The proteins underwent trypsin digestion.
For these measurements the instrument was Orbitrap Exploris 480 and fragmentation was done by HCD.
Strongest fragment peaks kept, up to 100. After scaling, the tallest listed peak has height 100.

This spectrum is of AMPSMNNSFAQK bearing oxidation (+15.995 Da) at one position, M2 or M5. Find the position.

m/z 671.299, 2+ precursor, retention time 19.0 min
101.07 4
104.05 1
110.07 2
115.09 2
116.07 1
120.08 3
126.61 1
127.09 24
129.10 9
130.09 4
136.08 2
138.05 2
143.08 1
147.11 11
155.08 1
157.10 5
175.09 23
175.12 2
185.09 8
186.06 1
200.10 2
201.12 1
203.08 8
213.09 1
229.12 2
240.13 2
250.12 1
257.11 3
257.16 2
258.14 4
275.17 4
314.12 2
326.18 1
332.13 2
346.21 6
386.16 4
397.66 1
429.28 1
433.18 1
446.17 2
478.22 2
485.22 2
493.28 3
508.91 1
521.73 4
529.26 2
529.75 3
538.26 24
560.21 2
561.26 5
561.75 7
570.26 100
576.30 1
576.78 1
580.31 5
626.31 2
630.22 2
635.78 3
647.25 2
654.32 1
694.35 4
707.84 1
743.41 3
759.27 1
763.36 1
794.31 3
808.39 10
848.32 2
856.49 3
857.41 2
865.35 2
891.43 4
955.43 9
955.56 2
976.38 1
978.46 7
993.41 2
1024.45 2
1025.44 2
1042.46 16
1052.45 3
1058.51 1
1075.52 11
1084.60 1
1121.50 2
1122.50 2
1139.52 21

y10 2+ at 570.26, y9 at 1042.46 and y10 at 1139.52: consistent with M5, not with M2. Modification site M5, peptide AMPSM(ox)NNSFAQK.

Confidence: 99%
Fragment assignments: 147.11 y1, 275.17 y2, 346.21 y3, 493.28 y4, 580.31 y5, 694.35 y6, 808.39 y7, 955.43 y8, 478.22 y8 2+, 1042.46 y9, 521.73 y9 2+, 1139.52 y10, 570.26 y10 2+, 635.78 y11 2+, 203.08 b2, 129.10 y1-H2O, 130.09 y1-NH3, 257.16 y2-H2O, 258.14 y2-NH3, 891.43 y8-CH4SO, 978.46 y9-CH4SO, 1024.45 y9-H2O, 1025.44 y9-NH3, 1075.52 y10-CH4SO, 1121.50 y10-H2O, 538.26 y10-CH4SO 2+, 561.26 y10-H2O 2+, 561.75 y10-NH3 2+, 175.09 a2, 157.10 int(PS-CO), 185.09 int(PS), 200.10 int(AQ), 314.12 int(PSM(ox)-H2O), 332.13 int(PSM(ox)), 446.17 int(PSM(ox)N), 560.21 int(PSM(ox)NN), 647.25 int(PSM(ox)NNS), 101.07 Imm-Q, 104.05 Imm-M, 120.08 Imm-F, 1122.50 y10-H2O M+1